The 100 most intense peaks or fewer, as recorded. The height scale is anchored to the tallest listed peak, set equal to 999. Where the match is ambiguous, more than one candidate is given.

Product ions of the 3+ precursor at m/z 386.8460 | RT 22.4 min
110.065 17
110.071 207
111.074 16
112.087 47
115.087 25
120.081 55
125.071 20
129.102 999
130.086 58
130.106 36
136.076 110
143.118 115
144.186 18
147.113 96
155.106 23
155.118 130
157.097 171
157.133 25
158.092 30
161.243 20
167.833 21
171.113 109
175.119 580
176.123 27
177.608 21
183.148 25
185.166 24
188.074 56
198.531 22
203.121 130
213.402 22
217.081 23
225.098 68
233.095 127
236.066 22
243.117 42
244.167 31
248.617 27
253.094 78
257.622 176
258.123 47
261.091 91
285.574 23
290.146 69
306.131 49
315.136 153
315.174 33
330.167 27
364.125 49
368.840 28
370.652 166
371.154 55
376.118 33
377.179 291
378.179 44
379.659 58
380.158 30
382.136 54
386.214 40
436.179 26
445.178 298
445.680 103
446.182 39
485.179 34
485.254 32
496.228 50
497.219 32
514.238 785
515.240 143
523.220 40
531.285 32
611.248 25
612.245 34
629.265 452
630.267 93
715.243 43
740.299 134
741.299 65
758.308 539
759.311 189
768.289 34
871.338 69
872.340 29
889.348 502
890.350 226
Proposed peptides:
* LGVMEDHSN[Deamidated]R - confident
Calculated monoisotopic mass: 1157.5135 Da; Precursor error: +2.3 ppm; Explained intensity: 84%; Observed mass: 1157.516 Da; Order not shown by the fragments: none
What each peak is:
110.07: imm. H
111.07: imm. H+i
112.09: imm. R-17
129.10: int(GV-28)
130.11: int(GV-28)+i
143.12: a2
157.10: int(GV)
158.09: y1-17
171.11: b2
175.12: y1
176.12: y1+i
225.10: int(HS)
233.10: int(ME-28)
248.62: y4-18^2
253.09: int(DH)
257.62: y4^2
258.12: y4^2+i
261.09: int(ME)
290.15: y2
306.13: y5-18^2
315.14: y5^2
364.13: int(EDH-18)
370.65: y6-18^2
371.15: y6-18^2+i
376.12: int(MED)
377.18: y3
378.18: y3+i
379.66: y6^2
380.16: y6^2+i
382.14: int(EDH)
445.18: y7^2
445.68: y7^2+i
446.18: y7^2+2i
496.23: y4-18
514.24: y4
515.24: y4+i
523.22: y9^2
611.25: y5-18
629.27: y5
630.27: y5+i
740.30: y6-18
741.30: y6-18+i
758.31: y6
759.31: y6+i
871.34: y7-18
872.34: y7-18+i
889.35: y7
890.35: y7+i

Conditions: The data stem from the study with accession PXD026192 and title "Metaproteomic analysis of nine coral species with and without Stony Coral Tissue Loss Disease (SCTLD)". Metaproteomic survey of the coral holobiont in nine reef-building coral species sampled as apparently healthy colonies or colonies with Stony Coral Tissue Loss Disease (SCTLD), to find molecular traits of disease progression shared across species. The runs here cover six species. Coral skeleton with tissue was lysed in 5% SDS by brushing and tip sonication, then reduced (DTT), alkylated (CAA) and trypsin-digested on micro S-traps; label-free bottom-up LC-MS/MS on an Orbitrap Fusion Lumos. Sample details: organism: Pseudodiploria clivosa; material: coral nubbin (tissue with skeleton). The digesting enzyme was trypsin. Data acquired on Orbitrap Fusion Lumos.